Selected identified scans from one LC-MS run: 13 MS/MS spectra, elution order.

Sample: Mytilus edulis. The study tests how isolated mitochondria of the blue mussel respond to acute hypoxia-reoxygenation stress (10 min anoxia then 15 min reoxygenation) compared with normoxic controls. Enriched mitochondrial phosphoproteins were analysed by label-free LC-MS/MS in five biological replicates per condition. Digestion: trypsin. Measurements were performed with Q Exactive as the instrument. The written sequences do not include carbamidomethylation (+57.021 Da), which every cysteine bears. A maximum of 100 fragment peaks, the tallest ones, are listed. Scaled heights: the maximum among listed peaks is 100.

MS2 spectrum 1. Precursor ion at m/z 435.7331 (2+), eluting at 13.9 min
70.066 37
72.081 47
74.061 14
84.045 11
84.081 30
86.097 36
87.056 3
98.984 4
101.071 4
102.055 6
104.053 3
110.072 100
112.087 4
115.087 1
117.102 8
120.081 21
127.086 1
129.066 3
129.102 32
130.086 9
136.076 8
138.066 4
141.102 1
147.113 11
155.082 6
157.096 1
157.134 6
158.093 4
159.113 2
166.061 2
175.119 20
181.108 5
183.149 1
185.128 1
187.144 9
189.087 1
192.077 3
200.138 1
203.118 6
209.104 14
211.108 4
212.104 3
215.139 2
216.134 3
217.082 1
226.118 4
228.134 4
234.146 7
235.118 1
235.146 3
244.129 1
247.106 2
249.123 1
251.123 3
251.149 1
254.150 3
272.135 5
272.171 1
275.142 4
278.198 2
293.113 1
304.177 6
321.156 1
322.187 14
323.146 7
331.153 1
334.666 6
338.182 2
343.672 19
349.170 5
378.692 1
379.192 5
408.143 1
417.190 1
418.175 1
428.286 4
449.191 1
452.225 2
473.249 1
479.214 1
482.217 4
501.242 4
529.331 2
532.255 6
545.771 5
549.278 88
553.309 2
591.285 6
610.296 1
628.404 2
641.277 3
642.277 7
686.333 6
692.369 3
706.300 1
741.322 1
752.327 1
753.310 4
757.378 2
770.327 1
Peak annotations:
imm(P) 70.066
imm(L/I) 86.097
imm(N) 87.056
imm(H) 110.072
imm(R-NH3) 112.087
imm(Y) 136.076
a2 157.134
y1-NH3 158.093
y1 175.119
internal-AH-CO 181.108
b2 185.128
internal-AH 209.104
internal-PN 212.104
internal-HP 235.118
y4^2 275.142
b3-H2O 304.177
y2-NH3 321.156
b3 322.187
y2 338.182
y5^2 343.672
y6^2 379.192
y3 452.225
y4-NH3 532.255
y4 549.278
y5 686.333
y6 757.378
Top hit: LAHPNYR
Reliability: confident
Theoretical neutral mass: 869.4508 Da | Share of listed intensity explained: 51% | Cleavages seen: 6 of 6 | Protein match: Butanoate coenzyme A-transferase,4-hydroxybutyrate coenzyme A transferase (MEDL_43189, A0A8S3TFM6) | Location: 178-184 | Neutral mass: 869.452 Da

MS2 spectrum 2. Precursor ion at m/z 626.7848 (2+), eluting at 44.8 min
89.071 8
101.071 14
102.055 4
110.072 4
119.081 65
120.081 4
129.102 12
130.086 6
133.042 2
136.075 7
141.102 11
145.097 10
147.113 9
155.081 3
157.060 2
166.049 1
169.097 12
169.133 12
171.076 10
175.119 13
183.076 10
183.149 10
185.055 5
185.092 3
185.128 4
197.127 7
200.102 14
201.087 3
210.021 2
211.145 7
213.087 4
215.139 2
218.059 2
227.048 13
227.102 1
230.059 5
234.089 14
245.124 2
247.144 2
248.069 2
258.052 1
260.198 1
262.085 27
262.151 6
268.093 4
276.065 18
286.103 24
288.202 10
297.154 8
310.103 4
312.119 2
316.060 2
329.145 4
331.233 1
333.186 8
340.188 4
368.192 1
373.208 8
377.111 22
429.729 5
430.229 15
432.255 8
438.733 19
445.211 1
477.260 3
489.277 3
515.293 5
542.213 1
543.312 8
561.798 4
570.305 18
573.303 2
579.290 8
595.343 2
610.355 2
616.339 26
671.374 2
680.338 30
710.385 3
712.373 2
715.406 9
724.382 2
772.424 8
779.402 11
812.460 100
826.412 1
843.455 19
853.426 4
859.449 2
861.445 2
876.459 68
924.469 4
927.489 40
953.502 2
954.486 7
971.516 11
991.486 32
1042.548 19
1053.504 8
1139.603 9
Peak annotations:
imm(C(cam)) 133.042
y1 175.119
a2 234.089
y2-NH3 245.124
b2 262.085
y2 262.151
y3 333.186
b3 377.111
y8-H2O^2 429.729
y4 432.255
y8^2 438.733
internal-PVTM[Oxidation] 445.211
y5-CH4SO 515.293
y5 579.290
y6-CH4SO 616.339
y6 680.338
y7-CH4SO 715.406
y7 779.402
y8-CH4SO 812.460
y8 876.459
y9-CH4SO 927.489
y9 991.486
Top hit: TCDPVTM[Oxidation]VASR
Reliability: confident
Theoretical neutral mass: 1251.5588 Da | Share of listed intensity explained: 46% | Cleavages seen: 9 of 10 | Protein match: Pyruvate dehydrogenase E1 component subunit alpha (MEDL_43508, A0A8S3THU1) | Location: 374-384 | Neutral mass: 1251.555 Da
Likely co-fragmented peptide: IPAQATQLGPEK (2+, m/z 626.85): y1 147.113, b2 211.145, y3 373.208, y4 430.229, y5 543.312, y6 671.374, b7 710.385, y8 843.455, y9 971.516, y10 1042.548, y11 1139.603

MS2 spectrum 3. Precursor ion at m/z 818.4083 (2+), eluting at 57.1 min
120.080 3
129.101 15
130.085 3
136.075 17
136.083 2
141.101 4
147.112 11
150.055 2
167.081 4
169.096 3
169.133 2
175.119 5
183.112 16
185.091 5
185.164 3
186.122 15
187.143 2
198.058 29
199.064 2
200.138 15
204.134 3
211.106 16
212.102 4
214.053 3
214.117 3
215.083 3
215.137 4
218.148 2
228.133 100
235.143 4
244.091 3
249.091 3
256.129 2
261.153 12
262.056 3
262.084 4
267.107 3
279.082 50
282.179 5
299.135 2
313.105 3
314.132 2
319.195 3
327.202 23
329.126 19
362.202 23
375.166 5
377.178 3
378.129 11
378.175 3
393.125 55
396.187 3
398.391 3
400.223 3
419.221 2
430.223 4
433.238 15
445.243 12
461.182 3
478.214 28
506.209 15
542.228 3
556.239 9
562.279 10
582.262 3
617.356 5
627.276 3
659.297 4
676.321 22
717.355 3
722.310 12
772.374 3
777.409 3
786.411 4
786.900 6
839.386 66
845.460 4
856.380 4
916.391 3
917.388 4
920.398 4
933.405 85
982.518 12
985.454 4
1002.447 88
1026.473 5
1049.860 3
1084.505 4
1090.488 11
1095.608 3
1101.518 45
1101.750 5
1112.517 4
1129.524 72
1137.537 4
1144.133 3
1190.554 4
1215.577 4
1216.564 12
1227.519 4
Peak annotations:
y1-H2O 129.101
y1-NH3 130.085
imm(Y) 136.075
y1 147.112
b2-CH4SO 185.091
y2-H2O 200.138
y2 218.148
b2 249.091
b3-CH4SO 314.132
y3 319.195
b3 378.129
y4-NH3 430.223
y6 617.356
y8 845.460
b7-CH4SO 856.380
y9 982.518
b9 1090.488
y10 1095.608
Top hit: TM[Oxidation]EYLHEVAVQTAK
Reliability: probable
Theoretical neutral mass: 1634.7974 Da | Share of listed intensity explained: 11% | Cleavages seen: 10 of 13 | Protein match: enoyl-CoA hydratase (MEDL_21747, A0A8S3RDS9) | Location: 235-248 | Neutral mass: 1634.802 Da
Likely co-fragmented peptide: M[Oxidation]MNIPVPNSQEACK (2+, m/z 817.87): b2 279.082, y3 378.175, b3 393.125, b4 506.209, y6 722.310, y8 933.405, y10 1129.524

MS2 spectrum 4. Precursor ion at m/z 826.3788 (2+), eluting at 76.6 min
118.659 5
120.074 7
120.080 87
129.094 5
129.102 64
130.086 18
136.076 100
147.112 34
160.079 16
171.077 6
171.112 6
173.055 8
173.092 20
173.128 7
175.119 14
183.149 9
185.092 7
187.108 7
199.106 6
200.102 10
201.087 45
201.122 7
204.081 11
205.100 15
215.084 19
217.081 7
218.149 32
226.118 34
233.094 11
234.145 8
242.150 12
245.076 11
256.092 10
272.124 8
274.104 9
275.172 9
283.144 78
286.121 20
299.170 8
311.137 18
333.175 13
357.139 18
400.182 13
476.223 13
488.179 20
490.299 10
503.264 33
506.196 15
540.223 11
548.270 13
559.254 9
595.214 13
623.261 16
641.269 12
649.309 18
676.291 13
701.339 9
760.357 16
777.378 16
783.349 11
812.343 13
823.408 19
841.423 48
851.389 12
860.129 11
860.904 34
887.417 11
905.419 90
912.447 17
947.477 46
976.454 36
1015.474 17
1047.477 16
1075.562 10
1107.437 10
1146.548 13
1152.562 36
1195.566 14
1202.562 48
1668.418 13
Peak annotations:
imm(F) 120.080
a2 205.100
b2-H2O 215.084
b2 233.094
internal-VAA 242.150
internal-ASD-H2O 256.092
internal-ASD 274.104
b3-H2O 286.121
b5-H2O 488.179
y4 503.264
b5 506.196
internal-PSAM[Oxidation]H 540.223
internal-PSAM[Oxidation]HT 641.269
b7 676.291
y14-H2O^2 701.339
y8-CH4SO 841.423
y8-H2O 887.417
y8 905.419
y9-CH4SO 912.447
y9 976.454
y10 1047.477
y11 1146.548
Top hit: MTASDVAAPSAM[Oxidation]HTFV
Reliability: probable
Theoretical neutral mass: 1650.7382 Da | Share of listed intensity explained: 33% | Cleavages seen: 6 of 15 | Protein match: NRCAM (MEDL_24396, A0A8S3RU28) | Location: 284-299 | Neutral mass: 1650.743 Da

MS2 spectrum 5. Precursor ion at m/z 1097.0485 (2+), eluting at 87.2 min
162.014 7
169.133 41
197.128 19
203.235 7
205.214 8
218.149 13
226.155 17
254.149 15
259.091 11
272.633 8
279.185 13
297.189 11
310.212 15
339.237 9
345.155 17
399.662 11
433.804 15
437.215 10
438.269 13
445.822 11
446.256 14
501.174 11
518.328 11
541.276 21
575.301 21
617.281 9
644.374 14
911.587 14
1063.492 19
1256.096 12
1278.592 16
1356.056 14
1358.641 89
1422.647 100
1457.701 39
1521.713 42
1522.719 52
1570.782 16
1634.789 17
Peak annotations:
y2 218.149
internal-GPV 254.149
internal-PVL 310.212
b4-H2O 345.155
y4 446.256
b6-H2O 541.276
y5 575.301
y12 1278.592
y14-CH4SO 1358.641
y14 1422.647
y15 1521.713
y15 13C 1522.719
y16 1634.789
Top hit: SFAGPVLVGSSQGGM[Oxidation]NIEEVAK
Reliability: probable
Theoretical neutral mass: 2192.0783 Da | Share of listed intensity explained: 54% | Cleavages seen: 7 of 21 | Neutral mass: 2192.082 Da

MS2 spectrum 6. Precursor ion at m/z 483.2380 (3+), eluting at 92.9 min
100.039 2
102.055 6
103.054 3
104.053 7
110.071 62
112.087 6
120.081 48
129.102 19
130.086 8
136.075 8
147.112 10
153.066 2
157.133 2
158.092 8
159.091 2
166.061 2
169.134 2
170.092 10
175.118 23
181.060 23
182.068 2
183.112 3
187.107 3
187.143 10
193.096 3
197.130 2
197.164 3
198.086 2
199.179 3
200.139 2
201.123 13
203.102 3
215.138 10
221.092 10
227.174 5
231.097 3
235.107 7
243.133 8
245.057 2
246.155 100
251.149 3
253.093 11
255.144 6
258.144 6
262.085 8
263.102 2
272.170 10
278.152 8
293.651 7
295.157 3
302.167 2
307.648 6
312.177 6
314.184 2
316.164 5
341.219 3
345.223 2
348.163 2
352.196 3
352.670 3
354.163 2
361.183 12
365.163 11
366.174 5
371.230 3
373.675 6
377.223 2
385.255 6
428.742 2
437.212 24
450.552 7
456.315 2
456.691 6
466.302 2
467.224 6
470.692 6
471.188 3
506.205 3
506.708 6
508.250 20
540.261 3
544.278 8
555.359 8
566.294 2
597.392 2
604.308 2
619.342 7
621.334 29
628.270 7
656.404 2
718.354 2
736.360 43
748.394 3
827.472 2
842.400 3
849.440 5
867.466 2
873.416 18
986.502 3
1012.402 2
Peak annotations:
imm(M) 104.053
imm(H) 110.071
imm(R-NH3) 112.087
imm(F) 120.081
y1-NH3 158.092
y1 175.118
internal-VT-H2O 183.112
internal-TL-CO 187.143
internal-TL-H2O 197.130
b2-CH4SO 198.086
internal-VT 201.123
internal-TL 215.138
internal-FD-CO 235.107
b2-NH3 245.057
y2 246.155
internal-LH 251.149
internal-HD 253.093
b2 262.085
internal-FD 263.102
y5-H2O^2 302.167
b6-NH3^2 348.163
internal-TLH 352.196
y3 361.183
internal-LHD 366.174
y7^2 437.212
internal-TLHD 467.224
y4 508.250
y9^2 544.278
y5-NH3 604.308
y5 621.334
y6-H2O 718.354
y6 736.360
y7 873.416
y8 986.502
Top hit: NM[Oxidation]VTLHDLFDAR
Reliability: confident
Theoretical neutral mass: 1446.6925 Da | Share of listed intensity explained: 61% | Cleavages seen: 10 of 11 | Protein match: RP-S2 (MEDL_49016, A0A8S3TYX1) | Location: 89-100 | Neutral mass: 1446.692 Da
Likely co-fragmented peptide: KELLITEIEVMK (3+, m/z 482.61): y1 147.112, b2 258.144, y2 278.152, b3 371.230, y3 377.223, b5 597.392, y5 619.342, y6 748.394, y7 849.440

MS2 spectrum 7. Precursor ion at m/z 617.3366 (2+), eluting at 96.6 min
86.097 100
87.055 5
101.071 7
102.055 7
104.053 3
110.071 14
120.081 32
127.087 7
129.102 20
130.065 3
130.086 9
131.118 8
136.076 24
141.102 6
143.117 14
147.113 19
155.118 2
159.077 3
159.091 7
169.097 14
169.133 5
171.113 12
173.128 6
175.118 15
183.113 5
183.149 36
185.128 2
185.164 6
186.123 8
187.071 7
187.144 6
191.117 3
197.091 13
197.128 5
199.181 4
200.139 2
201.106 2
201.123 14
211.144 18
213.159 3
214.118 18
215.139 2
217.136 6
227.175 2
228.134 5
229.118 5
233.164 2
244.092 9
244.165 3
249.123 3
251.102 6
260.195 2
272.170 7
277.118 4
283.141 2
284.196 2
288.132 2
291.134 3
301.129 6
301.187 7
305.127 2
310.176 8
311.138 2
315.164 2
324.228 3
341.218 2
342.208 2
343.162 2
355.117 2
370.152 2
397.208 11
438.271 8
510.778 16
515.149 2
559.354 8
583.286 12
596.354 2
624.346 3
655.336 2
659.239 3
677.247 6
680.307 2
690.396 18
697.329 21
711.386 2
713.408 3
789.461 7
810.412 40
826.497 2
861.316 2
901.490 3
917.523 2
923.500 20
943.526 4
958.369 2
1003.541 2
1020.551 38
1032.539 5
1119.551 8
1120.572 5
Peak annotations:
imm(L/I) 86.097
imm(N) 87.055
y1-H2O 129.102
y1-NH3 130.086
imm(Y) 136.076
y1 147.113
imm(W) 159.091
internal-PL-CO 183.149
a2 186.123
b2-NH3 197.091
internal-LL-CO 199.181
internal-LN-CO 200.139
internal-PL 211.144
b2 214.118
internal-LL 227.175
internal-LN 228.134
internal-SY 251.102
internal-NW 301.129
y2 310.176
internal-PLL 324.228
internal-LLN 341.218
y3 397.208
internal-NPLL 438.271
y8^2 510.778
y4 583.286
internal-PLLNW 624.346
y5-NH3 680.307
y5 697.329
internal-PLLNWS 711.386
y6 810.412
y7 923.500
y8 1020.551
Top hit: VNPLLNWSYK
Reliability: confident
Theoretical neutral mass: 1232.6554 Da | Share of listed intensity explained: 57% | Cleavages seen: 8 of 9 | Neutral mass: 1232.659 Da

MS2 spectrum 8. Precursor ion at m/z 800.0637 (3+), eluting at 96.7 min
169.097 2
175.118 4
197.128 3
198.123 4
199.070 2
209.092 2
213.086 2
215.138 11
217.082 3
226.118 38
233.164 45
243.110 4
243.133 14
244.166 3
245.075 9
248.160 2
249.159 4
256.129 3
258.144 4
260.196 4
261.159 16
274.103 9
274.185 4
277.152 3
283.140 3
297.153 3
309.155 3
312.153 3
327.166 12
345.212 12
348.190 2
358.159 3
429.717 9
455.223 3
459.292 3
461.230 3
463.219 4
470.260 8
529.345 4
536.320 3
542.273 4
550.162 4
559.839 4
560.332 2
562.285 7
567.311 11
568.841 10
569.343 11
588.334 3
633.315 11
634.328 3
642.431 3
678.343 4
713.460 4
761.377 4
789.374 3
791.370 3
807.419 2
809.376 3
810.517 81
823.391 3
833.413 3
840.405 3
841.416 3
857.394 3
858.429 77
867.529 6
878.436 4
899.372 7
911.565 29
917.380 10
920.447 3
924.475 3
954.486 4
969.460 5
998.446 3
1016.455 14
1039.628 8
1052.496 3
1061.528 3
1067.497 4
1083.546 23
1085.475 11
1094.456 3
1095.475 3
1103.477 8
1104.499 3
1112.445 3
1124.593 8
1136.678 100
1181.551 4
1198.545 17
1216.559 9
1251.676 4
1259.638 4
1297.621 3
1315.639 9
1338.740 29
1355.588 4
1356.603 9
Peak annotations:
a2 217.082
b2 245.075
y2-NH3 258.144
internal-PQA 297.153
y8^2 429.717
internal-PQATG 455.223
y4 461.230
y10^2 542.273
b4-H2O 550.162
y5 562.285
y6 633.315
y7 761.377
y8-H2O 840.405
y8-NH3 841.416
y8 858.429
b7-H2O 899.372
b7 917.380
b17^2 969.460
b8-H2O 998.446
b8 1016.455
y10 1083.546
b9-H2O 1085.475
b9 1103.477
b10-H2O 1198.545
b10 1216.559
b11-H2O 1297.621
b11 1315.639
Top hit: EDYCLVHVSLVPQPQATGEQK
Reliability: confident
Theoretical neutral mass: 2397.1635 Da | Share of listed intensity explained: 29% | Cleavages seen: 11 of 20 | Protein match: CTP synthase (glutamine hydrolyzing) (MEDL_61483, A0A8S3UW11) | Location: 178-198 | Neutral mass: 2397.169 Da

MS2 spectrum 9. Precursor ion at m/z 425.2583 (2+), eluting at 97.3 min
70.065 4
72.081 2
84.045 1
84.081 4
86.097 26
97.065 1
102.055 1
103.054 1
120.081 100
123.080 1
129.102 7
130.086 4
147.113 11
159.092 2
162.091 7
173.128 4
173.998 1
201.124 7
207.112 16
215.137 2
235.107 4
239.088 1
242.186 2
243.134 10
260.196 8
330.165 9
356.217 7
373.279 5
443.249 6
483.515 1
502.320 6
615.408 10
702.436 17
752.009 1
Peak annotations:
imm(E-H2O) 84.045
imm(K-NH3) 84.081
imm(L/I) 86.097
imm(E) 102.055
imm(F) 120.081
y1-H2O 129.102
y1-NH3 130.086
y1 147.113
internal-SL-CO 173.128
internal-SL 201.124
a2 207.112
internal-LE-CO 215.137
b2 235.107
y2-H2O 242.186
internal-LE 243.134
y2 260.196
internal-SLE 330.165
internal-LEL 356.217
y3 373.279
internal-SLEL 443.249
y4 502.320
y5 615.408
y6 702.436
Top hit: FSLELLK
Reliability: confident
Theoretical neutral mass: 848.5008 Da | Share of listed intensity explained: 92% | Cleavages seen: 6 of 6 | Neutral mass: 848.502 Da

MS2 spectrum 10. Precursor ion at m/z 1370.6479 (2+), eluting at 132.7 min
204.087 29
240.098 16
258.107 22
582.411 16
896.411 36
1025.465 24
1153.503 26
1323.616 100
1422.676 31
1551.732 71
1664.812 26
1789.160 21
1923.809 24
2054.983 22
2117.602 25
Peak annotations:
b2-H2O 240.098
b2 258.107
y10 896.411
y11 1025.465
y12 1153.503
y14 1323.616
y15 1422.676
y16 1551.732
y17 1664.812
y21 2054.983
Top hit: EQVESLGGEFLEVGIQESGAGEGGYAK
Reliability: probable
Theoretical neutral mass: 2739.2875 Da | Share of listed intensity explained: 76% | Cleavages seen: 9 of 26 | Protein match: proton-translocating NAD(P)(+) transhydrogenase (MEDL_67660, A0A8S3VMN0) | Location: 253-279 | Neutral mass: 2739.281 Da

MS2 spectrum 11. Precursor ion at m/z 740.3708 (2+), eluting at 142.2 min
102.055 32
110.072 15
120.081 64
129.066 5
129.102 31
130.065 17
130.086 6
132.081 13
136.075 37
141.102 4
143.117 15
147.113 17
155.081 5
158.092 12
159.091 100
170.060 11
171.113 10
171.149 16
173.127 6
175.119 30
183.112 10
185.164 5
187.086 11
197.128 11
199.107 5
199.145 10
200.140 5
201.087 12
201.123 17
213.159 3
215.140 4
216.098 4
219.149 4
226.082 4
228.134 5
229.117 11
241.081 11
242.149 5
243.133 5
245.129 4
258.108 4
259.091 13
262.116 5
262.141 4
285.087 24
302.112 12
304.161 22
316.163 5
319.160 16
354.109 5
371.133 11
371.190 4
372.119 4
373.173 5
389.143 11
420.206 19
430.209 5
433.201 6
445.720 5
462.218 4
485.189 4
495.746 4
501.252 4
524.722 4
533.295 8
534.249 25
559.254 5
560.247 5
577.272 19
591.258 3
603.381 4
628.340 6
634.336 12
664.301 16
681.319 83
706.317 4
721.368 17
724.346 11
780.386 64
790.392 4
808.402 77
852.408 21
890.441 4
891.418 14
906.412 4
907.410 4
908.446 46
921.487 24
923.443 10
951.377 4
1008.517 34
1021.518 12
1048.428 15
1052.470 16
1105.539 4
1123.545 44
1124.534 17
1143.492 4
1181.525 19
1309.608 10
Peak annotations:
y1-H2O 129.102
y1-NH3 130.086
a2 143.117
y1 147.113
imm(W) 159.091
b2 171.113
y2 262.141
y3 319.160
internal-WDS-H2O 371.133
internal-WDS 389.143
y4 420.206
y5 533.295
b5 559.254
y6 634.336
y7 721.368
y8-H2O 790.392
y8 808.402
y9 921.487
y10 1008.517
y11-H2O 1105.539
y11 1123.545
y12 1309.608
Top hit: GLWDSISSTLTGDK
Reliability: confident
Theoretical neutral mass: 1478.7253 Da | Share of listed intensity explained: 33% | Cleavages seen: 12 of 13 | Neutral mass: 1478.727 Da

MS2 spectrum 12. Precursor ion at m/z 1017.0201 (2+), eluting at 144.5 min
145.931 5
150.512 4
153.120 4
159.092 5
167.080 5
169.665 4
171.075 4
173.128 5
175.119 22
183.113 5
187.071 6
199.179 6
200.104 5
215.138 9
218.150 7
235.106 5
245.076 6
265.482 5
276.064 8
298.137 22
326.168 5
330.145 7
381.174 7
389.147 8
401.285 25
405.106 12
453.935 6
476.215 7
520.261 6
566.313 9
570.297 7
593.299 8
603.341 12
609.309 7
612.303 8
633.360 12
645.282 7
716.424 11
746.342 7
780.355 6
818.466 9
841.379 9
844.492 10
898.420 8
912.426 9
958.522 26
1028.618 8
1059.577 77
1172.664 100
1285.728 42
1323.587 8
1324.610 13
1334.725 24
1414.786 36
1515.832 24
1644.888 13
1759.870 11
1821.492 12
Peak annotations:
y1 175.119
internal-LT 215.138
internal-DE 245.076
internal-CD 276.064
b3 389.147
y3 401.285
internal-CDE 405.106
y5 603.341
y6 716.424
y7 844.492
y8 958.522
y9 1059.577
y10 1172.664
y11 1285.728
y12 1414.786
y13 1515.832
y14 1644.888
Top hit: LCDETEILTNQLSDLIR
Reliability: confident
Theoretical neutral mass: 2032.0147 Da | Share of listed intensity explained: 58% | Cleavages seen: 12 of 16 | Protein match: Vinculin (MEDL_36897, A0A8S3SQS6) | Location: 173-189 | Neutral mass: 2032.026 Da

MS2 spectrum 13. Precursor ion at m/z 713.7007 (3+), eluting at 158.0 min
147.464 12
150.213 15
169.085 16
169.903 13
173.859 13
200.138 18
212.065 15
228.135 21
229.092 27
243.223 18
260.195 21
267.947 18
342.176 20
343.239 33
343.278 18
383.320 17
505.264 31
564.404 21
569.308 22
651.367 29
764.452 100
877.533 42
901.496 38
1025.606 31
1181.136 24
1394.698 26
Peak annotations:
internal-NI-CO 200.138
b2-NH3 212.065
internal-NI 228.135
b2 229.092
y2 260.195
b3 342.176
internal-LIDY 505.264
y5 651.367
y6 764.452
y7 877.533
Top hit: NNINIDDAMNFLIDYILK
Reliability: probable
Theoretical neutral mass: 2138.0718 Da | Share of listed intensity explained: 49% | Cleavages seen: 6 of 17 | Protein match: Ras-related protein Rab (MEDL_841, A0A8S3PUJ6) | Location: 162-179 | Neutral mass: 2138.080 Da